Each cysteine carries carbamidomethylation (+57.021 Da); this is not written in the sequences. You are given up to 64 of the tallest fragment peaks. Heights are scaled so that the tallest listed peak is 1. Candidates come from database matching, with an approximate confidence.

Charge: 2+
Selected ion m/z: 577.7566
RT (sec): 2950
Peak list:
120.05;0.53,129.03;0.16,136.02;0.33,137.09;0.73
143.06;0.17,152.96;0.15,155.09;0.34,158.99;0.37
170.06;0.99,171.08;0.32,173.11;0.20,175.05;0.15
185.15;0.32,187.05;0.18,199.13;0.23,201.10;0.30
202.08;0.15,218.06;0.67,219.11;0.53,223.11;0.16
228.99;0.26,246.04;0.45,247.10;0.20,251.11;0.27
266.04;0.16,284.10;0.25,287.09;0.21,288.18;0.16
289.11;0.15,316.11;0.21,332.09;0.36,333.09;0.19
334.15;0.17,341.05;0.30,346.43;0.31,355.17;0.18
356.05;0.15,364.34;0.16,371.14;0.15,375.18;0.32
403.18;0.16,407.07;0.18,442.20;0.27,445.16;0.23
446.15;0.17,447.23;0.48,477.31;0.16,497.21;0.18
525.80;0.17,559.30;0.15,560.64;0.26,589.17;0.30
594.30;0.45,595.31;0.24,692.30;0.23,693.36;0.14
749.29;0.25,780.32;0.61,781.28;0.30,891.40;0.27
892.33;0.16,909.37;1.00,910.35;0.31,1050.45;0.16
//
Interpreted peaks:
ion	m/z
y1	155.09
y2	284.10
y3	447.23
y4	594.30
y5	780.32
y6	909.37
b2	246.04
b3	375.18
y1-H2O	137.09
y6-H2O	891.40
b2-NH3	228.99
a2	218.06
Imm-F	120.05
Imm-Y	136.02
Imm-W	158.99
y4 isotope	595.31
y5 isotope	781.28
y6 isotope	910.35
Peptide matches:
* NMEWFYEK(+8) (0.99)
PTMs: a heavy SILAC label on K8
Molecular formula: C48[13C]6H71N9[15N]2O15S
Matched intensity: 43%
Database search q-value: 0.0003
Protein match: Dicarboxylic amino acid permease (DIP5, P53388)
Species: Saccharomyces cerevisiae
Measured neutral mass: 1153.499 Da
Order not fixed by the main ion series: N1-M2

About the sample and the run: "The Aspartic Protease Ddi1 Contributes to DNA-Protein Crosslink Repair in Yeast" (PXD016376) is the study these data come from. This sample is of Saccharomyces cerevisiae origin. The study asks whether the conserved aspartic protease Ddi1 helps repair DNA-protein crosslinks in budding yeast. Chromatin from yeast lacking WSS1 and DDI1, complemented with either wild-type DDI1 or the protease-dead ddi1-D220A and treated with hydroxyurea, was compared by SILAC proteomics. The sample: material: chromatin fraction. The digesting enzyme was trypsin. Spectra from Orbitrap Fusion, fragmentation method HCD. Low-resolution MS/MS; allow 0.5 m/z on fragment masses.